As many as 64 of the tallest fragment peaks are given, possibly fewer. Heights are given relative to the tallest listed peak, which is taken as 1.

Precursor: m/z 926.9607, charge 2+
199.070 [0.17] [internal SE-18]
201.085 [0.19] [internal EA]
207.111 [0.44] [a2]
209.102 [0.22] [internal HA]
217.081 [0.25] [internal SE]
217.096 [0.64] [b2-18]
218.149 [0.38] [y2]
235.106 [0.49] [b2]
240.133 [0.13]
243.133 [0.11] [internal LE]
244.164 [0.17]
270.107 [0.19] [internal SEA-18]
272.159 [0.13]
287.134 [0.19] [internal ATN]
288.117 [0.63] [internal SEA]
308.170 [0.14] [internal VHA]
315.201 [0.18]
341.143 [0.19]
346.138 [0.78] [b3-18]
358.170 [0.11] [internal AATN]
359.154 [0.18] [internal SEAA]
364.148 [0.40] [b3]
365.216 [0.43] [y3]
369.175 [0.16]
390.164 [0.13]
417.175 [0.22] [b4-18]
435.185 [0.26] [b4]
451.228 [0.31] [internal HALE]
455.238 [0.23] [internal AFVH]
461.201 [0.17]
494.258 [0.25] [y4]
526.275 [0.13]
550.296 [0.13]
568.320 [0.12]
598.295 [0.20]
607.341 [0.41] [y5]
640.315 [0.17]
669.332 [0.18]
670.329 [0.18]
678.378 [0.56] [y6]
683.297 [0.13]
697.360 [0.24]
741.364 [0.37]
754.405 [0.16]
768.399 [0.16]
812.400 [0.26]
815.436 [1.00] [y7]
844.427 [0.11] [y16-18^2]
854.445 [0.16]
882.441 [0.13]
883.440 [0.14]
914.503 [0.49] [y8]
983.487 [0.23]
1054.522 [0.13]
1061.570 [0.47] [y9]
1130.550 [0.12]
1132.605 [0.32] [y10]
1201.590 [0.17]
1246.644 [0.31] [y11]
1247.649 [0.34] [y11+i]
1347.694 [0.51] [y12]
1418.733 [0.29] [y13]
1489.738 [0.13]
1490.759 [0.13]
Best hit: FSEAATNAFVHALEFAK (very strong)
PTMs: none
Share of listed intensity explained: 70%
Cleavages seen: 14 of 16
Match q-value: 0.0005
Protein: UspA domain protein (Fjoh_2708, A5FGE1)
Order taken from the database: F1-S2, A16-K17

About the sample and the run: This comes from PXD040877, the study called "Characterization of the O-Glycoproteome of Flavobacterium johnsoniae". The origin of the sample is Flavobacterium johnsoniae UW101. Sample details: strain: UW101; material: soluble fraction; extract: SDS-PAGE gel bands, trypsin digest. Proteins were cut into peptides with trypsin. The mass spectrometer was Orbitrap Fusion Lumos.